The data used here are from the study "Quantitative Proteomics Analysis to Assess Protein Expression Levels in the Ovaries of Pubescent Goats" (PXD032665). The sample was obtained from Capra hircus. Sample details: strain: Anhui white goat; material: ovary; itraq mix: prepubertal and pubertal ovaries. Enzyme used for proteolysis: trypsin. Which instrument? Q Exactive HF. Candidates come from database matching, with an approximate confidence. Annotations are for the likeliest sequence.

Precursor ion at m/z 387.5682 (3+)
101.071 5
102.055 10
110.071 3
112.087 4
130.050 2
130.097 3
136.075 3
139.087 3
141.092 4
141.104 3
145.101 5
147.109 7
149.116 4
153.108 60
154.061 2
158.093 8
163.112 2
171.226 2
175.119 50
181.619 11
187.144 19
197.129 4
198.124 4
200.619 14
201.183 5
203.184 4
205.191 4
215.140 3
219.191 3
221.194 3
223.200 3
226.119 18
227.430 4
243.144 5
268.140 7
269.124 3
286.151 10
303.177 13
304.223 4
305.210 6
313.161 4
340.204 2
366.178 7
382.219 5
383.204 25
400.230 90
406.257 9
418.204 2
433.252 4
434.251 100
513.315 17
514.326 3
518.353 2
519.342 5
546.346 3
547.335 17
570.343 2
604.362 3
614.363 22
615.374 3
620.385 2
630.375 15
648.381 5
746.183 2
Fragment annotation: y1 at 175.119, y2 at 303.177, y3 at 400.230, y3 2+ at 200.619, y4 at 513.315, y5 at 614.363, b1 at 434.251, b2 at 547.335, b3 at 648.381, y1-NH3 at 158.093, y2-NH3 at 286.151, y3-H2O at 382.219, y3-NH3 at 383.204, b3-H2O at 630.375, a1 at 406.257, a2 at 519.342, a3 at 620.385, internal-IT-CO at 187.144, internal-IT-H2O at 197.129, internal-PQ-CO at 198.124, internal-IT at 215.140, internal-PQ at 226.119, immonium Q at 101.071, immonium E at 102.055, immonium R-NH3 at 112.087
Proposed sequence: (itraq8)-EITLPQR, 0.99
Mods: an iTRAQ 8-plex tag on the N-terminus
Elemental formula: C44[13C]7H89N14[15N]O15
Monoisotopic mass: 1159.6868 Da
Mass error: -3.4 ppm
Share of listed intensity explained: 70%
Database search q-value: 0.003
Neutral mass: 1159.683 Da